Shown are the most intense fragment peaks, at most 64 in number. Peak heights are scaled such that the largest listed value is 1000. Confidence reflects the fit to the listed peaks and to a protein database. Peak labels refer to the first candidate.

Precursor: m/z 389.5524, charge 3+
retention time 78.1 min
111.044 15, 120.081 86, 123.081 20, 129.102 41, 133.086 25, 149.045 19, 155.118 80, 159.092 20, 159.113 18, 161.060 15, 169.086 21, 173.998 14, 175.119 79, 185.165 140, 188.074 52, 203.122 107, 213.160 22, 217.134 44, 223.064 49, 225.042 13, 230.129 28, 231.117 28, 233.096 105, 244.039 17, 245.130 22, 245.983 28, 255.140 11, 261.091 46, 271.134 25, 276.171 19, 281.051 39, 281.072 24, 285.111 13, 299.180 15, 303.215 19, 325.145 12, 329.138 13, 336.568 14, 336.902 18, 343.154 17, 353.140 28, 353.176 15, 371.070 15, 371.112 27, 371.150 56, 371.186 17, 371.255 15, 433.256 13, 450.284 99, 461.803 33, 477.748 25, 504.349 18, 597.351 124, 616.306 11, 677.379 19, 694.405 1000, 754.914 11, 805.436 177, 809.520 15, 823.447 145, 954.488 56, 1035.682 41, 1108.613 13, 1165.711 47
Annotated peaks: 175.119 [y(1)], 303.215 [y(2)], 450.284 [y(3)], 597.351 [y(4)], 299.180 [y(4)++], 694.405 [y(5)], 823.447 [y(6)], 954.488 [y(7)], 477.748 [y(7)++], 213.160 [b(2)], 433.256 [y(3)-NH3], 217.134 [y(3)-NH3++], 677.379 [y(5)-NH3], 805.436 [y(6)-H2O], 185.165 [a(2)], 203.122 [int VM-CO], 231.117 [int VM], 233.096 [int ME-CO], 245.130 [int PF], 261.091 [int ME], 276.171 [int FK], 120.081 [Imm-F]
Leading candidate: IVMEPFFKR
Conf.: high, 99%
Theoretical neutral mass: 1165.6318 Da
Error: +3.1 ppm
Share of listed intensity explained: 70%
Bonds covered: 7 of 8
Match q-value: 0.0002
Source protein: Dihydroxyacetone phosphate acyltransferase (GNPAT, O15228)
Protein's organism: Homo sapiens

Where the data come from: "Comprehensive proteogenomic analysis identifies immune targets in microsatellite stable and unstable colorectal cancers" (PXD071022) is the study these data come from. Organism(s): Homo sapiens. Sample conditions: material: primary tumor tissue (colon); clinical group: colorectal adenocarcinoma; extract: HLA class I peptides (W6/32 immunoprecipitation). Note that the peptides were measured with no protease digestion. Acquisition instrument: Orbitrap Ascend.